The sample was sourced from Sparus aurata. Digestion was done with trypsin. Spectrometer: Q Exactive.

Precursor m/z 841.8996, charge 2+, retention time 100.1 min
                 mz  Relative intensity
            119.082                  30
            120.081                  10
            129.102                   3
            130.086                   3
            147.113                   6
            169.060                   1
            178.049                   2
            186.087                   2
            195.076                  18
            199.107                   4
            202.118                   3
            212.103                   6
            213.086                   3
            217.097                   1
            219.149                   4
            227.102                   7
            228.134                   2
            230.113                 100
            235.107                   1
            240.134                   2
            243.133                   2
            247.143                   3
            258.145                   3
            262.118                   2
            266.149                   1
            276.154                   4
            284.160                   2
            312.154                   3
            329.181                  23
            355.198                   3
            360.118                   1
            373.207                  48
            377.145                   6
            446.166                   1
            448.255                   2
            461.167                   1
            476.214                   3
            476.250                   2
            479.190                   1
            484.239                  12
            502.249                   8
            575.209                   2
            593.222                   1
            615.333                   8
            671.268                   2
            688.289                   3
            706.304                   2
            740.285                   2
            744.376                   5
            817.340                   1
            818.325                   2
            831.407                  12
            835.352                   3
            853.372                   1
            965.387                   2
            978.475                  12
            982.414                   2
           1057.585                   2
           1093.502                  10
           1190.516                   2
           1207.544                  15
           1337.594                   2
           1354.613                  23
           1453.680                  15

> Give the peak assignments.
ion	m/z
imm. F	120.081
y1-H2O	129.102
y1-NH3	130.086
y1	147.113
int EP-CO	199.107
a2	202.118
b2-H2O	212.103
b2-NH3	213.086
int FS-H2O	217.097
int VF-CO	219.149
int EP	227.102
int QV	228.134
b2	230.113
int FS	235.107
int EL	243.133
int VF	247.143
y2-H2O	258.145
int FN	262.118
y2	276.154
b3-NH3	312.154
b3	329.181
y3-H2O	355.198
y3	373.207
int FND	377.145
a4	448.255
int VFND	476.214
b4	476.250
y4-H2O	484.239
y4	502.249
y5	615.333
b6-NH3	688.289
y6	744.376
y7	831.407
b7-NH3	835.352
y8	978.475
y9	1093.502
y10-NH3	1190.516
y10	1207.544
y11-NH3	1337.594
y11	1354.613
y12	1453.680

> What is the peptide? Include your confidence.
TQVFNDFSELEPEK
Match probability: 99%

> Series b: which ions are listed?
b2, b3 and b4.

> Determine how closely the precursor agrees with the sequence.
Referenced to the computed m/z of 841.8990, the error is +0.7 ppm.